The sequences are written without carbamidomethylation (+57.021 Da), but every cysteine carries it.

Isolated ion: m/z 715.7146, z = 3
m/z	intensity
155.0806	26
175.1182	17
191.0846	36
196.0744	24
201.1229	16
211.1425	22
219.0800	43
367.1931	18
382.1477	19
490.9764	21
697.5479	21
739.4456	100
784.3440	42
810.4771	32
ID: M[+15.9949]ASGSWRPFVTVAPLGSPLR (weak)
Fragment annotation: y1 at 175.1182; y7 at 739.4456; y8 at 810.4771; b2 at 219.0800; b2-CH4SO at 155.0806; a2 at 191.0846; int. VT at 201.1229; int. PL at 211.1425

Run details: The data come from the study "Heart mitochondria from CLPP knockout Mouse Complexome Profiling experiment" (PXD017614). Derived from Mus musculus. Conditions of this sample: material: heart mitochondria; extract: digitonin, BN-PAGE gel slices. Proteins were cut into peptides with trypsin. These spectra were measured on Q Exactive. Processing: isotope clusters collapsed and converted to charge 1; other peaks left as measured.